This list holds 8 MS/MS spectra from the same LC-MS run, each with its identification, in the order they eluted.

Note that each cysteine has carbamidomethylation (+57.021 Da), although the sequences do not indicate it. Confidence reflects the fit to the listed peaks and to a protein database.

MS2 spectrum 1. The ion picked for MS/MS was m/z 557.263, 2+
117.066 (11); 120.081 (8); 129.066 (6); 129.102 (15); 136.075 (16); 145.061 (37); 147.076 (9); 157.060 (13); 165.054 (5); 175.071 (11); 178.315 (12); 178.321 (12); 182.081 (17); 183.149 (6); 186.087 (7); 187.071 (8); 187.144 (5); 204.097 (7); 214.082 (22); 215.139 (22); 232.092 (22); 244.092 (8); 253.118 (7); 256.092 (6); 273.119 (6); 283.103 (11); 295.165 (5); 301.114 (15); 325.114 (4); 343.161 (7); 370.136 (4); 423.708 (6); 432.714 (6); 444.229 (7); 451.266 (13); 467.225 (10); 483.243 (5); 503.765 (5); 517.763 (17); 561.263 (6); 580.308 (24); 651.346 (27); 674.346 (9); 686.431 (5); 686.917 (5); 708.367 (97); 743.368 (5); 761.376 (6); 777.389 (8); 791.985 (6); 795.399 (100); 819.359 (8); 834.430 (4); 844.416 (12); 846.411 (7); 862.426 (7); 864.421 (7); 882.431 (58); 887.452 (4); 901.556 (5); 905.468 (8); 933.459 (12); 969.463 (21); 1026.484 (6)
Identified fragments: y2 at 295.165; y3 at 451.266; y4 at 580.308; y5 at 651.346; y6 at 708.367; y7 at 795.399; y8 at 882.431; y9 at 969.463; y10 at 1026.484; b2 at 145.061; b3 at 232.092; b9 at 819.359; y7-H2O at 777.389; y8-H2O at 864.421; y8-H2O 2+ at 432.714; b3-H2O at 214.082; b4-H2O at 301.114; a2 at 117.066; a3 at 204.097; GA internal at 129.066; SS-CO internal at 147.076; SS-H2O internal at 157.060; SS internal at 175.071; imm(Y) at 136.075
Potential peptides:
- SGSSSGAERYL (prob. 0.99)

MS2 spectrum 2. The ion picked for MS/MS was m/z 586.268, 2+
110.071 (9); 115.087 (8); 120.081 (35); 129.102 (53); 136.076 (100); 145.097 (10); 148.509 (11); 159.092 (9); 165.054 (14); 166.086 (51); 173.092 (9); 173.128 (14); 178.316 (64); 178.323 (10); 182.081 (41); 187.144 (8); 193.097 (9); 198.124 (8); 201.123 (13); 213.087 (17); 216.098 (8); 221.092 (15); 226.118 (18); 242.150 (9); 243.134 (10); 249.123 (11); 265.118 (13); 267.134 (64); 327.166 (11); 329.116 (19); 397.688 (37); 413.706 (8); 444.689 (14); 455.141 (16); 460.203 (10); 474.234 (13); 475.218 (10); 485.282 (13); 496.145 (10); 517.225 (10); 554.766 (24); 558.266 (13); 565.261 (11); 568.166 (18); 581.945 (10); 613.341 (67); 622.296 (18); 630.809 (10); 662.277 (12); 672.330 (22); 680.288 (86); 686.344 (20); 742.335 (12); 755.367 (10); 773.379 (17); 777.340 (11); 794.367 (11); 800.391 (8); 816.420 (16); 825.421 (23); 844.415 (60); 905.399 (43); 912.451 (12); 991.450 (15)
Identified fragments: y1 at 166.086; y2 at 267.134; b2 at 221.092; b5 at 565.261; b6 at 680.288; b7 at 777.340; b8 at 905.399; y2-H2O at 249.123; y4-H2O at 474.234; y4-NH3 at 475.218; b6-H2O at 662.277; b8-NH3 2+ at 444.689; a2 at 193.097; PQT internal at 327.166; SKED internal at 460.203; imm(F) at 120.081; imm(Y) at 136.076
Potential peptides:
- YGSKEDPQTF (prob. 0.99)

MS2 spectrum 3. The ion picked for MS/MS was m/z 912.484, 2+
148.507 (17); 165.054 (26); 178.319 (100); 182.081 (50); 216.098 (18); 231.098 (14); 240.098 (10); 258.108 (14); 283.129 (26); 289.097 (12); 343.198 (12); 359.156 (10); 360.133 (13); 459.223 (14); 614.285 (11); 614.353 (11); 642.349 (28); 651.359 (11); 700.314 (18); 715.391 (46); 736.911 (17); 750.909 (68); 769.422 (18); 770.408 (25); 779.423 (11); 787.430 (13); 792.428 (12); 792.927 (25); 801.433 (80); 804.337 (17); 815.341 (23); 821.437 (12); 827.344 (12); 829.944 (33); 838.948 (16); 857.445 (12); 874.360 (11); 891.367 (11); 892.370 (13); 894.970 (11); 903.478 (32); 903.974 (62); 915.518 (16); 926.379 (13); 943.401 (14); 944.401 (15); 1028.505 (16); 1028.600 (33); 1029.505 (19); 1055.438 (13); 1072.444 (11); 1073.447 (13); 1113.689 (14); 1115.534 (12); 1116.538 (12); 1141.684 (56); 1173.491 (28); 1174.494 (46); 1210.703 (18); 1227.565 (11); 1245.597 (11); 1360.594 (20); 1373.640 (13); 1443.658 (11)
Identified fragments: y15 2+ at 838.948; b8 at 915.518; b9 at 1028.600; b10 at 1141.684; b11 2+ at 651.359; b12 2+ at 715.391; b13 2+ at 750.909; b14 2+ at 801.433; b15 2+ at 829.944; b14-H2O 2+ at 792.428; b14-NH3 2+ at 792.927; b15-NH3 2+ at 821.437; a10 at 1113.689; precursor-H2O 2+ at 903.478; precursor-NH3 2+ at 903.974; CQ internal at 289.097; CQA internal at 360.133
Potential peptides:
- FGNPRKSKLICQATGF (prob. 0.99)

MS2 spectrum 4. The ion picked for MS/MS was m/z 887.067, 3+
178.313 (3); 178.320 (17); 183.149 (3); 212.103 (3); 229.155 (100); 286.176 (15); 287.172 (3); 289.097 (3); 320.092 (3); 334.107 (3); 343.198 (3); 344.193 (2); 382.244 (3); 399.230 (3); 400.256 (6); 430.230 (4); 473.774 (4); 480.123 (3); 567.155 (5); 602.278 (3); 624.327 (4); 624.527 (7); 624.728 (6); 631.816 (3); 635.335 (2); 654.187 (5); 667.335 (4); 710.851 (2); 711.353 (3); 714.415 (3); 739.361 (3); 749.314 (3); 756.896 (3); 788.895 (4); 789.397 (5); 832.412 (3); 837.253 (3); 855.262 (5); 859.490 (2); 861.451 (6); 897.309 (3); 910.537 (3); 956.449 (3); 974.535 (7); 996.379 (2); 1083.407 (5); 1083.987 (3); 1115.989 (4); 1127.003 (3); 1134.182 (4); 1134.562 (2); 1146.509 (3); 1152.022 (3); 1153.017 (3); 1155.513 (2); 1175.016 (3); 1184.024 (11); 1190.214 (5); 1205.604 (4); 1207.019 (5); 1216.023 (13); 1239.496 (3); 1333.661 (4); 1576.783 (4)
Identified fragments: y2 at 229.155; y3 at 286.176; y4 at 343.198; y5 at 430.230; y7 at 602.278; y8 at 749.314; y10 at 996.379; y11 at 1083.407; y13 at 1239.496; b3 at 287.172; b4 at 400.256; b7 at 714.415; b8 at 861.451; b9 at 974.535; b10 at 1134.562; b11 at 1205.604; b12 2+ at 631.816; b13 at 1333.661; b13 2+ at 667.335; b14 2+ at 710.851; b15 2+ at 739.361; b16 at 1576.783; b16 2+ at 788.895; b17 2+ at 832.412; b25 2+ at 1216.023; b4-H2O at 382.244; b9-CH4SO at 910.537; b25-H2O 2+ at 1207.019; GGP internal at 212.103; CAG internal at 289.097; M(+15.99)GD internal at 320.092; DAM(+15.99) internal at 334.107; CM(+15.99)GD internal at 480.123; b14 2+ 13C at 711.353; b16 2+ 13C at 789.397
Potential peptides:
- GTKIKDAM(+15.99)ICAGASGVSSCM(+15.99)GDSGGPL (prob. 0.99)

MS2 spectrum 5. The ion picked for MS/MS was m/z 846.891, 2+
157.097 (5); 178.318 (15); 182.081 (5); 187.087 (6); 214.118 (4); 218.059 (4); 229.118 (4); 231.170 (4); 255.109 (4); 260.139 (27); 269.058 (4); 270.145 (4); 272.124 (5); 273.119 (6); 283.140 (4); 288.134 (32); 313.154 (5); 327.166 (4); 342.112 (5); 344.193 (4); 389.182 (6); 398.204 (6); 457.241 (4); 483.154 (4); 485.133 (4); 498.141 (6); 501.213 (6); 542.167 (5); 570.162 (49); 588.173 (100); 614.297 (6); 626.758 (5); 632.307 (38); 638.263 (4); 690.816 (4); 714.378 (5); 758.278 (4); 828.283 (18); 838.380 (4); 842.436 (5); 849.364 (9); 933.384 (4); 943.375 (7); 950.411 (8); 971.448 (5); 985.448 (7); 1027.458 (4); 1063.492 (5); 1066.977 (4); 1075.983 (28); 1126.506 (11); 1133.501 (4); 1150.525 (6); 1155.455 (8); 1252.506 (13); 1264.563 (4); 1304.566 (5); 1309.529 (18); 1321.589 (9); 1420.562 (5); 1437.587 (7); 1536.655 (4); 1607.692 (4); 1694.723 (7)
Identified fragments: y2 at 313.154; y7 at 849.364; y8 at 950.411; y9 at 1063.492; y10 at 1150.525; y11 at 1264.563; y12 at 1321.589; b2 at 157.097; b3 at 214.118; b15 2+ at 690.816; y8-NH3 at 933.384; y10-NH3 at 1133.501; y12-NH3 at 1304.566; b4-H2O at 283.140; precursor-NH3 2+ at 838.380
Potential peptides:
- VGGSAGNSLTGHNNNFF (prob. 0.90)

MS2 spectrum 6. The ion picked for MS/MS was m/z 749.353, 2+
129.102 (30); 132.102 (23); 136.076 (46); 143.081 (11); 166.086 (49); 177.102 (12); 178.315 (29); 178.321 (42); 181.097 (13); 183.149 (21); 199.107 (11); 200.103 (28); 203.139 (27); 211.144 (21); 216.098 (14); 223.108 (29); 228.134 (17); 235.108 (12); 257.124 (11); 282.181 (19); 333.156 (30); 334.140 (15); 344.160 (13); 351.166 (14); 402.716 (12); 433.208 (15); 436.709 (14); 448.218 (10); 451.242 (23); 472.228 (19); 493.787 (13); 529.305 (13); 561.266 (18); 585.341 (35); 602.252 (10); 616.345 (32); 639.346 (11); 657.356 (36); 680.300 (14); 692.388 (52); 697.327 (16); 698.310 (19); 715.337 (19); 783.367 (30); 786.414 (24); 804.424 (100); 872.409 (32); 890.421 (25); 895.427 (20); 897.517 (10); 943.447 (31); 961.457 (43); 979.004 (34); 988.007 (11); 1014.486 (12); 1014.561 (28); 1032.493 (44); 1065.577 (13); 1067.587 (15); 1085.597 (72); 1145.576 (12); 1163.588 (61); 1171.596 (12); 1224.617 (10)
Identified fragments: y1 at 166.086; y2 at 223.108; y3 at 351.166; y7 at 783.367; b2 at 228.134; b7 at 715.337; y3-H2O at 333.156; y3-NH3 at 334.140; b7-H2O at 697.327; b7-NH3 at 698.310; b9-H2O at 895.427; imm(Y) at 136.076
Potential peptides:
- INTNTGNPTYAQGF (prob. 0.90)

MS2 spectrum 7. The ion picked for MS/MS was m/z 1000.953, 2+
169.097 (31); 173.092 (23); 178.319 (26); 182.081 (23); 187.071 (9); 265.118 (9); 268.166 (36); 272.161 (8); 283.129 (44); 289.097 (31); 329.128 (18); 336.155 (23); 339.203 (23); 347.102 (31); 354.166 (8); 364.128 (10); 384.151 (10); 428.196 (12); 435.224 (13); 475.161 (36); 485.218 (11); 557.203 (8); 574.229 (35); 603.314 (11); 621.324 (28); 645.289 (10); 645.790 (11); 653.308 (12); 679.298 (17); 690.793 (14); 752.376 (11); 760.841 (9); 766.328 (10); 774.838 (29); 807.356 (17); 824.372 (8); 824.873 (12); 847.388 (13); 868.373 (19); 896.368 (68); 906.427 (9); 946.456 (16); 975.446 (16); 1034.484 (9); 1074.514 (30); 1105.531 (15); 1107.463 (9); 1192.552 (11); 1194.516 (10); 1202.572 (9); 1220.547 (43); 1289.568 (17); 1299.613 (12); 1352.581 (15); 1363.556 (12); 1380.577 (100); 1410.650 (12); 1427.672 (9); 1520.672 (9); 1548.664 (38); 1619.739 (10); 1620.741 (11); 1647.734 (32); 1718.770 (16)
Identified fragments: y1 at 182.081; y2 at 283.129; y3 at 354.166; y6 at 621.324; y11 at 1105.531; y13 at 1299.613; y14 at 1427.672; b2 at 187.071; b3 at 347.102; b4 at 475.161; b5 at 574.229; b8 at 896.368; b11 at 1107.463; b12 at 1220.547; b13 at 1380.577; b13 2+ at 690.793; b15 at 1548.664; b15 2+ at 774.838; b16 at 1647.734; b16 2+ at 824.372; b17 at 1718.770; y2-H2O at 265.118; y3-H2O at 336.155; y4-H2O at 435.224; y6-H2O at 603.314; y14-NH3 at 1410.650; b5-NH3 at 557.203; b13-NH3 at 1363.556; b15-NH3 2+ at 766.328; a8 at 868.373; a12 at 1192.552; a13 at 1352.581; a15 at 1520.672; a16 at 1619.739; PA internal at 169.097; AT internal at 173.092; PAV internal at 268.166; VAT internal at 272.161; CQ internal at 289.097; CPA internal at 329.128; PAVA internal at 339.203; GLCP internal at 428.196; PGGLC internal at 485.218; b16 2+ 13C at 824.873; a16 13C at 1620.741
Potential peptides:
- DACQVQGHPGGLCPAVATY (prob. 0.99)

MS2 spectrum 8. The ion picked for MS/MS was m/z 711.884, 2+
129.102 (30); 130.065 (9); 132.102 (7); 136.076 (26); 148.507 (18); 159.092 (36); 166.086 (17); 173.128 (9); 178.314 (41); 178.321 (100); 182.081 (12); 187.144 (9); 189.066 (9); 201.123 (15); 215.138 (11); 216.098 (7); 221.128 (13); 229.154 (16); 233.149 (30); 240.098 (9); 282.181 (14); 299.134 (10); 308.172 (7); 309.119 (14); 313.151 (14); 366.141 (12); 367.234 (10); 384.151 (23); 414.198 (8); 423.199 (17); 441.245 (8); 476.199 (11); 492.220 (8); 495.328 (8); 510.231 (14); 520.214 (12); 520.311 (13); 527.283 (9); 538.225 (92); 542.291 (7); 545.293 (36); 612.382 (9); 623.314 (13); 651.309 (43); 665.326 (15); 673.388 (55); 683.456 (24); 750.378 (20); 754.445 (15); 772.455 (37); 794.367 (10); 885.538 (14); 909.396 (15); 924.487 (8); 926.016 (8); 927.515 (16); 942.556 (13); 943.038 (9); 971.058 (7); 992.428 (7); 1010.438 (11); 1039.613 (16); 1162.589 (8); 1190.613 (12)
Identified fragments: y1 at 132.102; y2 at 233.149; y5 at 545.293; y6 at 673.388; y7 at 772.455; y8 at 885.538; y9 at 942.556; y10 at 1039.613; y10 2+ at 520.311; b2 at 240.098; b4 at 384.151; b6 at 538.225; b7 at 651.309; b8 at 750.378; b12 at 1190.613; y2-H2O at 215.138; y5-H2O at 527.283; y7-H2O at 754.445; b3-H2O at 309.119; b4-H2O at 366.141; b6-H2O at 520.214; a3 at 299.134; a6 at 510.231; a7 at 623.314; QS internal at 216.098; PSQ internal at 313.151; PGLV internal at 367.234; PSQT internal at 414.198; KPSQ internal at 441.245; PGLVK internal at 495.328
Potential peptides:
- (-17.03)-QQSGPGLVKPSQTL (prob. 0.99)

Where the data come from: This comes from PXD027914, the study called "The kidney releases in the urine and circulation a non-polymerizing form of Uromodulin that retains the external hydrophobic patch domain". Sample organism: Homo sapiens. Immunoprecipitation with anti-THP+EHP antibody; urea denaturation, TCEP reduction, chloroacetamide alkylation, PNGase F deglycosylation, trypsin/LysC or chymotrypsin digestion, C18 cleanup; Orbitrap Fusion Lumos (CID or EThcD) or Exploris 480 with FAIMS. The sample: method: Orbitrap Fusion Lumos, chymotrypsin digest, EThcD. enzyme=chymotrypsin. Fragmentation technique: HCD.